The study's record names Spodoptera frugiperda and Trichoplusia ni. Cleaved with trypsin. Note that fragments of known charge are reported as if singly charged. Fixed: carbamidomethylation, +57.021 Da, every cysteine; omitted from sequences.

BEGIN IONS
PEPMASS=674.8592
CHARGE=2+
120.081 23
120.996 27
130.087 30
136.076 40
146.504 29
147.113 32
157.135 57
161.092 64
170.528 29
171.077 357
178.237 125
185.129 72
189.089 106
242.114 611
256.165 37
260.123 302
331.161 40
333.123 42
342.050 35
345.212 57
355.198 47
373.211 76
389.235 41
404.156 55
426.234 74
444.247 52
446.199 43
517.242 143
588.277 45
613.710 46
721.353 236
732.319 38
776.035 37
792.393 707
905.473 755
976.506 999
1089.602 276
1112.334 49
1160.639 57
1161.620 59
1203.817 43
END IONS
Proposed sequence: TSALAIANW[Dioxidation]LEK
Certainty: 85%
PTMs: dioxidation on W9; Theoretical neutral mass: 1347.7034 Da; Bond coverage: 8 of 11; Protein match: cystathionine gamma-lyase (LOC113502164, A0A7E5WG34); Protein's organism: Trichoplusia ni; Measured neutral mass: 1347.704 Da; Residues whose order the peaks leave open: T1-S2, N8-W9, L10-E11
Assigned peaks: 130.087 [y1-NH3], 147.113 [y1], 157.135 [internal AL-CO], 161.092 [a2], 171.077 [b2-H2O], 185.129 [internal AL], 189.089 [b2], 242.114 [b3-H2O], 256.165 [internal ALA], 260.123 [b3], 345.212 [a4], 355.198 [b4-H2O], 373.211 [b4], 389.235 [y3], 404.156 [internal ANW[Dioxidation]], 426.234 [b5-H2O], 444.247 [b5], 517.242 [internal IANW[Dioxidation]], 721.353 [y5], 792.393 [y6], 905.473 [y7], 976.506 [y8], 1089.602 [y9], 1160.639 [y10]